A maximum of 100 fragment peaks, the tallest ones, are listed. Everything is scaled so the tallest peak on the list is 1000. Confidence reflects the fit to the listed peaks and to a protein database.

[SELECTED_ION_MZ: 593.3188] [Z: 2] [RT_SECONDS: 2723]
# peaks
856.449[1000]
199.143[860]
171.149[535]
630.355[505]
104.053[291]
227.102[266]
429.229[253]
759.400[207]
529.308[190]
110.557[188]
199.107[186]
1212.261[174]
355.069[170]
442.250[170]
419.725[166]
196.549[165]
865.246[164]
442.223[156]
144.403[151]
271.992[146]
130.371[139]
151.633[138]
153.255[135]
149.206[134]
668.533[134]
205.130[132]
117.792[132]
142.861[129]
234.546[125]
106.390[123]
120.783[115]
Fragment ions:
y5: 529.308
y6: 630.355
y7: 759.400
y8: 856.449
b2: 199.143
y8-H2O^2: 419.725
a2: 171.149
int PE-CO: 199.107
int PE: 227.102
immonium M: 104.053
First choice: VVMPETAPVSR
P(correct): 0.99
Modifications: none
Chemical formula: C51H88N14O16S
Calculated mass: 1184.6223 Da
Matched intensity: 57%
Bond coverage: 5 of 10
From protein: L-serine deaminase (srr, A0A671YXE8)

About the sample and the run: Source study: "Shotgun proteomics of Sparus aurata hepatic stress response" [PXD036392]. Biological source: Sparus aurata. Sample details: material: liver; trial: hypoxia; time: 48 h. Digestion protease: trypsin. The measurements were made on Q Exactive.